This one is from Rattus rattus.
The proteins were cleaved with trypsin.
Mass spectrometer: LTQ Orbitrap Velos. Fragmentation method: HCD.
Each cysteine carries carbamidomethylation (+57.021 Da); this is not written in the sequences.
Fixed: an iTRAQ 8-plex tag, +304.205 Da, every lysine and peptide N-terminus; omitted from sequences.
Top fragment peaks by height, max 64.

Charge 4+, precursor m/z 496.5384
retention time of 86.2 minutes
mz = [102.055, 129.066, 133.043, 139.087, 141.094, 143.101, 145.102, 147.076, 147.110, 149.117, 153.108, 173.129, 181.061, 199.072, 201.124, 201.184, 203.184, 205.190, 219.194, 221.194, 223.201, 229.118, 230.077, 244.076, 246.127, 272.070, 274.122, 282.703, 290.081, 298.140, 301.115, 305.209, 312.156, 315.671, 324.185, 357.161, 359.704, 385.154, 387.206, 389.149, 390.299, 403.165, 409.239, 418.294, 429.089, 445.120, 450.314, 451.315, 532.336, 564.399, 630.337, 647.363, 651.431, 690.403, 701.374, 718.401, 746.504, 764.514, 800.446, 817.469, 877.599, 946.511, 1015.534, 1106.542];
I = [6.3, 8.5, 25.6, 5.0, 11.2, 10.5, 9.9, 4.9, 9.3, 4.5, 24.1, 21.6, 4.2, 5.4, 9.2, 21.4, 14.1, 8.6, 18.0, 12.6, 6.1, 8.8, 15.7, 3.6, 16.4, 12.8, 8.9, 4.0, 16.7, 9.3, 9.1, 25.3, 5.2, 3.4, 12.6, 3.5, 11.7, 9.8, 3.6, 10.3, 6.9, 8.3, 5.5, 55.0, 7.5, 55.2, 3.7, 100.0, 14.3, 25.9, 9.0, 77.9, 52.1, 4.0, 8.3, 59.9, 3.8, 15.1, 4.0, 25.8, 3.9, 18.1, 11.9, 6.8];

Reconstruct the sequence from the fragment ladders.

For precursor m/z 496.5384 and charge 4+: neutral mass 1982.124 Da.

Reading from the C-terminal end, the y series starts at water plus a proton (19.018):
y1 451.315: +432.297 = K(+304.21)
y2 564.399: +113.084 = L/I
y3 651.431: +87.032 = S
y4 764.514: +113.083 = L/I
y5 877.599: +113.085 = L/I
From the final y ion to the full peptide (MH+): 1105.53 = a stretch that the mass alone does not identify

For the b series, read from the N-terminus and start from a proton (1.007):
b1 418.294: +417.287 = L/I with the terminal +304.21
b2 532.336: +114.042 = N
b3 647.363: +115.027 = D
b4 718.401: +71.038 = A
b5 817.469: +99.068 = V
b6 946.511: +129.042 = E
b7 1106.542: +160.031 = C(+57.02)

Match: INDAVECLLSLK, calculated mass 1982.133 Da. The steps do not tell L from I, so the letters chosen there are not shown by the ladders.

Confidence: almost certain
Fragment assignments: 451.315 -> y1; 564.399 -> y2; 282.703 -> y2++; 651.431 -> y3; 764.514 -> y4; 877.599 -> y5; 418.294 -> b1; 532.336 -> b2; 647.363 -> b3; 718.401 -> b4; 817.469 -> b5; 946.511 -> b6; 1106.542 -> b7; 746.504 -> y4-H2O; 630.337 -> b3-NH3; 701.374 -> b4-NH3; 800.446 -> b5-NH3; 390.299 -> a1; 690.403 -> a4; 173.129 -> int LS-CO; 201.124 -> int LS; 229.118 -> int VE; 230.077 -> int ND; 246.127 -> int CL-CO; 272.070 -> int EC-H2O; 274.122 -> int CL; 290.081 -> int EC; 301.115 -> int NDA; 385.154 -> int ECL-H2O; 387.206 -> int CLL; 389.149 -> int VEC; 403.165 -> int ECL; 102.055 -> imm. E; 133.043 -> imm. C(cam); 305.209 -> intact tag